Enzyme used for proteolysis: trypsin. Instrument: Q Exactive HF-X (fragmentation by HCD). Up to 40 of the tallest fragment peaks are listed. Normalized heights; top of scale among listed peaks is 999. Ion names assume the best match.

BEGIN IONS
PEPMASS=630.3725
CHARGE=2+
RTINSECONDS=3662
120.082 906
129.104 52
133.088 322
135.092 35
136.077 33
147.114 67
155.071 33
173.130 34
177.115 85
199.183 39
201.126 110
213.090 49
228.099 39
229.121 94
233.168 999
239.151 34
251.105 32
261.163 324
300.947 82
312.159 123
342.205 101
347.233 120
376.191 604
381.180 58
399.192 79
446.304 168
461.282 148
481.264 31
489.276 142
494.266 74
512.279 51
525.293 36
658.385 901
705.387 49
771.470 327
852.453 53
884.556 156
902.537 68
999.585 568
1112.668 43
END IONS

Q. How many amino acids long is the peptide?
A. Residue count: 11.

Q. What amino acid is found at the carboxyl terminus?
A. That is lysine (K).

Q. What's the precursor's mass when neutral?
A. 1258.730 Da, obtained as 2 × (m/z − 1.00728).

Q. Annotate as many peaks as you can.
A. [(147.114, "y1+ +K"), (347.233, "y3+ +SI"), (446.304, "y4+ +V"), (658.385, "y6+ +PD"), (771.470, "y7+ +I"), (884.556, "y8+ +I"), (999.585, "y9+ +D"), (1112.668, "y10+ +L"), (261.163, "b2+ +FL"), (376.191, "b3+ +D"), (489.276, "b4+ +I"), (129.104, "y1-H2O+"), (233.168, "a2+"), (461.282, "a4+"), (173.130, "SI-CO internal"), (201.126, "SI internal"), (213.090, "PD internal"), (229.121, "LD internal"), (312.159, "PDV internal"), (342.205, "LDI internal"), (399.192, "PDVS internal"), (512.279, "PDVSI internal"), (120.082, "imm(F)")]

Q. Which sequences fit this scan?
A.
1. FLDIIPDVSIK, 0.99

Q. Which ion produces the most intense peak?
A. You are looking at a2+ at m/z 233.168, which corresponds to the first 2 residues (FL), charge 1+, minus CO.